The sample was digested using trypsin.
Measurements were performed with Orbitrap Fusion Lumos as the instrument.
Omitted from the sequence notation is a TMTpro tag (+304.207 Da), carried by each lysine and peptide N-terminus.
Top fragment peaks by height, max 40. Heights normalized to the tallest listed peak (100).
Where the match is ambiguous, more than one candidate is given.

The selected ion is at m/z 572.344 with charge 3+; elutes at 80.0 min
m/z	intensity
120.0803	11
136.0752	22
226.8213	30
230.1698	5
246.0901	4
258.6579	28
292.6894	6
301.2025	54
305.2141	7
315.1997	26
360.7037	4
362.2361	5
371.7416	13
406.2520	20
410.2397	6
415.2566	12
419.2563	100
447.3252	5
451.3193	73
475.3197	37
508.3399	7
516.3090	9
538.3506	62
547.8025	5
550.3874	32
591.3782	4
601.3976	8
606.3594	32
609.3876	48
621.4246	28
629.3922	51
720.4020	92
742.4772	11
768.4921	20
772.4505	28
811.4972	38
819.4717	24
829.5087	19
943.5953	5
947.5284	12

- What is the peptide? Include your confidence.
  GLMNVQFAVK
ID confidence: 0.99

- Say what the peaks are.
  720.4020 b4, 451.3193 y1, 475.3197 b2, 606.3594 b3, 550.3874 y2, 621.4246 y3, 819.4717 b5, 768.4921 y4, 947.5284 b6, 120.0803 F immonium, 305.2141 tag ion, 362.2361 b1, 447.3252 a2

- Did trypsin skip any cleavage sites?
  Count: 0.

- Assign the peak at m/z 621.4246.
  The ion y3 accounts for m/z 621.4246: the last 3 residues (AVK), charge 1+.

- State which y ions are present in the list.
  y1, y2, y3 and y4.

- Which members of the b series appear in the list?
  b1, b2, b3, b4, b5 and b6.